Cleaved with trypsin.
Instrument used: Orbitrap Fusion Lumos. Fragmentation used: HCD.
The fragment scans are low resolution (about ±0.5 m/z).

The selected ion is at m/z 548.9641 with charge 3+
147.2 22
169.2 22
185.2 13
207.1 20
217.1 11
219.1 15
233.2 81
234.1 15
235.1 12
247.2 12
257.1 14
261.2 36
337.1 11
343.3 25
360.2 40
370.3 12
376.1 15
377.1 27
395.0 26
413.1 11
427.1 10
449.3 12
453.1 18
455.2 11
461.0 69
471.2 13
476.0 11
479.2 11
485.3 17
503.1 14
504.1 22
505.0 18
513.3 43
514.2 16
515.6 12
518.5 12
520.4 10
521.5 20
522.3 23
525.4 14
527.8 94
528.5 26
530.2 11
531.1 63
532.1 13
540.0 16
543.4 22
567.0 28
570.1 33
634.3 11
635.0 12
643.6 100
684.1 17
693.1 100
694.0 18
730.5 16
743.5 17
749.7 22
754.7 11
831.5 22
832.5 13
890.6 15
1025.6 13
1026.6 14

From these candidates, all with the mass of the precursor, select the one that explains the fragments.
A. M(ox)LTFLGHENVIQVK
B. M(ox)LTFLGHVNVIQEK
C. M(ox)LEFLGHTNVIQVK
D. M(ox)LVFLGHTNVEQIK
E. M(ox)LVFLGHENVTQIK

Option D: M(ox)LVFLGHTNVEQIK.

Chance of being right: 99%
Assigned peaks: 147.2: y1, 233.2: a2, 261.2: b2, 360.2: b3, 370.3: y3-H2O, 513.3: y9(2+), 515.6: b9(2+), 570.1: y10(2+), 643.6: y11(2+), 693.1: y12(2+), 730.5: y6, 749.7: y13(2+), 831.5: y7, 832.5: y7 isotope, 1025.6: y9